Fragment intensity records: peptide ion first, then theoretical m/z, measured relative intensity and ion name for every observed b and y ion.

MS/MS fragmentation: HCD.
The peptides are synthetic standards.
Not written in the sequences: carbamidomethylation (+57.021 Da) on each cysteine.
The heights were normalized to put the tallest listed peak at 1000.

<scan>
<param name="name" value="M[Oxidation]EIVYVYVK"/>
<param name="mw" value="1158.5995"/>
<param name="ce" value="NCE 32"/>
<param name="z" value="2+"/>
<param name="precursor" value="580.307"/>
<peak_list>
<pt mz="147.113" intensity="1000" ion="y1"/>
<pt mz="770.445" intensity="950" ion="y6"/>
<pt mz="277.085" intensity="790" ion="b2"/>
<pt mz="671.376" intensity="780" ion="y5"/>
<pt mz="390.169" intensity="610" ion="b3"/>
<pt mz="409.245" intensity="600" ion="y3"/>
<pt mz="883.529" intensity="540" ion="y7"/>
<pt mz="246.181" intensity="330" ion="y2"/>
<pt mz="508.313" intensity="300" ion="y4"/>
<pt mz="1012.571" intensity="250" ion="y8"/>
</peak_list>
</scan>

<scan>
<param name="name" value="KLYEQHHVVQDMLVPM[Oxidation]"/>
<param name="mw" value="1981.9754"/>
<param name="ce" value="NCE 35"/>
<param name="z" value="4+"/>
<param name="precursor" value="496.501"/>
<peak_list>
<pt mz="263.106" intensity="1000" ion="y2"/>
<pt mz="166.053" intensity="570" ion="y1"/>
<pt mz="689.349" intensity="470" ion="b11²⁺"/>
<pt mz="468.738" intensity="120" ion="b7²⁺"/>
<pt mz="518.272" intensity="120" ion="b8²⁺"/>
<pt mz="754.869" intensity="110" ion="b12²⁺"/>
<pt mz="567.806" intensity="100" ion="b9²⁺"/>
<pt mz="459.902" intensity="70" ion="b11³⁺"/>
<pt mz="631.836" intensity="50" ion="b10²⁺"/>
<pt mz="799.410" intensity="40" ion="b6"/>
<pt mz="811.411" intensity="40" ion="b13²⁺"/>
<pt mz="242.186" intensity="30" ion="b2"/>
<pt mz="362.174" intensity="20" ion="y3"/>
<pt mz="475.258" intensity="20" ion="y4"/>
<pt mz="1035.537" intensity="20" ion="b8"/>
<pt mz="405.250" intensity="10" ion="b3"/>
<pt mz="936.469" intensity="10" ion="b7"/>
</peak_list>
</scan>

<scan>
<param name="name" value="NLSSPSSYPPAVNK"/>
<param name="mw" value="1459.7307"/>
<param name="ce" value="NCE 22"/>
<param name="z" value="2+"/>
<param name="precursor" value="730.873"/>
<peak_list>
<pt mz="1059.547" intensity="1000" ion="y10"/>
<pt mz="625.367" intensity="880" ion="y6"/>
<pt mz="228.134" intensity="850" ion="b2"/>
<pt mz="1233.611" intensity="540" ion="y12"/>
<pt mz="530.277" intensity="340" ion="y10²⁺"/>
<pt mz="1146.579" intensity="340" ion="y11"/>
<pt mz="261.156" intensity="210" ion="y2"/>
<pt mz="836.378" intensity="210" ion="b8"/>
<pt mz="402.198" intensity="180" ion="b4"/>
<pt mz="573.793" intensity="180" ion="y11²⁺"/>
<pt mz="315.166" intensity="150" ion="b3"/>
<pt mz="617.309" intensity="150" ion="y12²⁺"/>
<pt mz="788.430" intensity="120" ion="y7"/>
<pt mz="360.224" intensity="90" ion="y3"/>
<pt mz="1200.589" intensity="90" ion="b12"/>
<pt mz="528.314" intensity="70" ion="y5"/>
<pt mz="962.494" intensity="70" ion="y9"/>
<pt mz="875.462" intensity="60" ion="y8"/>
<pt mz="673.851" intensity="50" ion="y13²⁺"/>
<pt mz="147.113" intensity="30" ion="y1"/>
<pt mz="673.315" intensity="30" ion="b7"/>
<pt mz="1101.521" intensity="30" ion="b11"/>
<pt mz="431.261" intensity="20" ion="y4"/>
<pt mz="499.251" intensity="20" ion="b5"/>
<pt mz="586.283" intensity="20" ion="b6"/>
<pt mz="933.431" intensity="20" ion="b9"/>
<pt mz="1314.632" intensity="20" ion="b13"/>
</peak_list>
</scan>

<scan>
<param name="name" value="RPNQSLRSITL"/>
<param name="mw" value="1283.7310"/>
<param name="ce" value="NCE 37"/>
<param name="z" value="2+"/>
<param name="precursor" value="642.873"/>
<peak_list>
<pt mz="1128.637" intensity="1000" ion="y10"/>
<pt mz="233.150" intensity="631" ion="y2"/>
<pt mz="426.744" intensity="526" ion="b7²⁺"/>
<pt mz="577.325" intensity="368" ion="b10²⁺"/>
<pt mz="696.379" intensity="316" ion="b6"/>
<pt mz="470.260" intensity="211" ion="b8²⁺"/>
<pt mz="917.541" intensity="211" ion="y8"/>
<pt mz="1031.584" intensity="211" ion="y9"/>
<pt mz="132.102" intensity="158" ion="y1"/>
<pt mz="583.295" intensity="158" ion="b5"/>
<pt mz="789.483" intensity="158" ion="y7"/>
<pt mz="496.263" intensity="105" ion="b4"/>
<pt mz="526.802" intensity="105" ion="b9²⁺"/>
<pt mz="564.822" intensity="105" ion="y10²⁺"/>
</peak_list>
</scan>

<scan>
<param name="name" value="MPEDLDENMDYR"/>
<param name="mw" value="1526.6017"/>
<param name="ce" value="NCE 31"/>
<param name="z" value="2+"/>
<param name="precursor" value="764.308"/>
<peak_list>
<pt mz="338.182" intensity="1000" ion="y2"/>
<pt mz="698.788" intensity="910" ion="y11²⁺"/>
<pt mz="1170.473" intensity="620" ion="y9"/>
<pt mz="175.119" intensity="570" ion="y1"/>
<pt mz="942.362" intensity="560" ion="y7"/>
<pt mz="1299.516" intensity="490" ion="y10"/>
<pt mz="827.335" intensity="360" ion="y6"/>
<pt mz="1055.446" intensity="340" ion="y8"/>
<pt mz="473.170" intensity="270" ion="b4"/>
<pt mz="1396.568" intensity="270" ion="y11"/>
<pt mz="358.143" intensity="240" ion="b3"/>
<pt mz="698.293" intensity="210" ion="y5"/>
<pt mz="229.101" intensity="100" ion="b2"/>
<pt mz="584.250" intensity="100" ion="y4"/>
<pt mz="701.281" intensity="90" ion="b6"/>
<pt mz="453.209" intensity="80" ion="y3"/>
<pt mz="1190.434" intensity="60" ion="b10"/>
<pt mz="830.324" intensity="50" ion="b7"/>
</peak_list>
</scan>

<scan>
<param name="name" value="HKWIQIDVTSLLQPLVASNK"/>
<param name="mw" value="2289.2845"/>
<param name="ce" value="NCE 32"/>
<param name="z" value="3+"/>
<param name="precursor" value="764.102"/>
<peak_list>
<pt mz="728.430" intensity="1000" ion="y7"/>
<pt mz="969.573" intensity="270" ion="y9"/>
<pt mz="856.489" intensity="260" ion="y8"/>
<pt mz="419.225" intensity="230" ion="y4"/>
<pt mz="518.293" intensity="200" ion="y5"/>
<pt mz="147.113" intensity="130" ion="y1"/>
<pt mz="604.825" intensity="130" ion="b10²⁺"/>
<pt mz="921.494" intensity="120" ion="b7"/>
<pt mz="348.188" intensity="110" ion="y3"/>
<pt mz="510.785" intensity="110" ion="b8²⁺"/>
<pt mz="364.719" intensity="100" ion="y7²⁺"/>
<pt mz="461.251" intensity="100" ion="b7²⁺"/>
<pt mz="261.156" intensity="80" ion="y2"/>
<pt mz="693.383" intensity="80" ion="b5"/>
<pt mz="661.367" intensity="70" ion="b11²⁺"/>
<pt mz="806.467" intensity="70" ion="b6"/>
<pt mz="1020.562" intensity="70" ion="b8"/>
<pt mz="561.309" intensity="60" ion="b9²⁺"/>
<pt mz="1082.657" intensity="60" ion="y10"/>
<pt mz="1169.689" intensity="60" ion="y11"/>
<pt mz="1208.642" intensity="60" ion="b10"/>
<pt mz="565.325" intensity="50" ion="b4"/>
<pt mz="631.377" intensity="50" ion="y6"/>
<pt mz="1321.726" intensity="50" ion="b11"/>
<pt mz="1434.810" intensity="50" ion="b12"/>
<pt mz="1121.610" intensity="40" ion="b9"/>
<pt mz="266.161" intensity="20" ion="b2"/>
</peak_list>
</scan>

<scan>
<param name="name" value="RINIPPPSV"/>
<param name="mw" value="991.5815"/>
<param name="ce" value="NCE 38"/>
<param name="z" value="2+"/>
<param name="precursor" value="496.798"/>
<peak_list>
<pt mz="497.319" intensity="1000" ion="b4"/>
<pt mz="384.235" intensity="240" ion="b3"/>
<pt mz="399.224" intensity="220" ion="y4"/>
<pt mz="205.118" intensity="120" ion="y2"/>
<pt mz="118.086" intensity="100" ion="y1"/>
<pt mz="302.171" intensity="80" ion="y3"/>
<pt mz="496.277" intensity="70" ion="y5"/>
<pt mz="297.690" intensity="50" ion="b5²⁺"/>
<pt mz="594.372" intensity="40" ion="b5"/>
<pt mz="249.163" intensity="20" ion="b4²⁺"/>
<pt mz="875.510" intensity="20" ion="b8"/>
</peak_list>
</scan>

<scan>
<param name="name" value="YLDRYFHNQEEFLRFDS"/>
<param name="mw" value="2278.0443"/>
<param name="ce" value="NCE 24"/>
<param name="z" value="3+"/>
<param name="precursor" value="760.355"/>
<peak_list>
<pt mz="555.262" intensity="1000" ion="b8²⁺"/>
<pt mz="619.291" intensity="1000" ion="b9²⁺"/>
<pt mz="683.812" intensity="500" ion="b10²⁺"/>
</peak_list>
</scan>

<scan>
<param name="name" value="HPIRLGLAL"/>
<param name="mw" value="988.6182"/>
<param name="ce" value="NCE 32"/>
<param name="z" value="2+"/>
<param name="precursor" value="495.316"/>
<peak_list>
<pt mz="852.567" intensity="1000" ion="y8"/>
<pt mz="426.787" intensity="110" ion="y8²⁺"/>
<pt mz="755.514" intensity="100" ion="y7"/>
<pt mz="132.102" intensity="90" ion="y1"/>
<pt mz="235.119" intensity="80" ion="b2"/>
<pt mz="429.769" intensity="80" ion="b8²⁺"/>
<pt mz="203.139" intensity="50" ion="y2"/>
<pt mz="642.430" intensity="40" ion="y6"/>
<pt mz="394.250" intensity="30" ion="b7²⁺"/>
<pt mz="787.494" intensity="30" ion="b7"/>
<pt mz="674.410" intensity="20" ion="b6"/>
<pt mz="858.531" intensity="10" ion="b8"/>
</peak_list>
</scan>

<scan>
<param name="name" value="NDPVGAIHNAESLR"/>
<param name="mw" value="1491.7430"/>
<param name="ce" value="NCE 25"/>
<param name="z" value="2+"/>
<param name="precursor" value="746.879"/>
<peak_list>
<pt mz="632.344" intensity="1000" ion="y12²⁺"/>
<pt mz="826.417" intensity="180" ion="y7"/>
<pt mz="1067.559" intensity="160" ion="y10"/>
<pt mz="939.501" intensity="90" ion="y8"/>
<pt mz="534.283" intensity="80" ion="y10²⁺"/>
<pt mz="689.358" intensity="60" ion="y6"/>
<pt mz="689.857" intensity="60" ion="y13²⁺"/>
<pt mz="554.257" intensity="50" ion="b6"/>
<pt mz="667.341" intensity="50" ion="b7"/>
<pt mz="1263.680" intensity="50" ion="y12"/>
<pt mz="327.130" intensity="40" ion="b3"/>
<pt mz="1010.538" intensity="40" ion="y9"/>
<pt mz="230.077" intensity="30" ion="b2"/>
<pt mz="575.315" intensity="30" ion="y5"/>
<pt mz="804.400" intensity="30" ion="b8"/>
<pt mz="1166.628" intensity="30" ion="y11"/>
<pt mz="175.119" intensity="20" ion="y1"/>
<pt mz="375.235" intensity="20" ion="y3"/>
<pt mz="483.220" intensity="10" ion="b5"/>
<pt mz="1118.522" intensity="10" ion="b11"/>
</peak_list>
</scan>